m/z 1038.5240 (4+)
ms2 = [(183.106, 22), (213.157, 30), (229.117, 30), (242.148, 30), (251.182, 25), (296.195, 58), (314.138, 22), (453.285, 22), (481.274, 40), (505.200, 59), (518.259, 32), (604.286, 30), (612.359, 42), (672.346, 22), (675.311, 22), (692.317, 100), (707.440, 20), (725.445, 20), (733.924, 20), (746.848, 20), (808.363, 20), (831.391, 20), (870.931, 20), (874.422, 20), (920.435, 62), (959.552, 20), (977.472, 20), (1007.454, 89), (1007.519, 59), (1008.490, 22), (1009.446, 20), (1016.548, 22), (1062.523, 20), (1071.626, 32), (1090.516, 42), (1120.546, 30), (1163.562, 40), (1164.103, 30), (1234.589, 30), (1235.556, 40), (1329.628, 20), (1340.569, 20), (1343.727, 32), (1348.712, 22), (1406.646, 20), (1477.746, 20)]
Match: LSLLGGALPM[Oxidation]FELVELQPSHLAC[Carbamidomethyl]PDVLNLSLDSSDVER
Certainty: toss-up
Next best: -
Peak identities: 518.259 (y4+); 692.317 (y6+); 920.435 (y8+); 1007.454 (y9+); 1120.546 (y10+); 1234.589 (y11+); 725.445 (b8+); 296.195 (b3-H2O+); 707.440 (b8-H2O+); 242.148 (int(GAL))

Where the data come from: Sampled organism(s): Homo sapiens. The peptides come from proteins digested with trypsin. Mass spectrometer: TripleTOF 5600.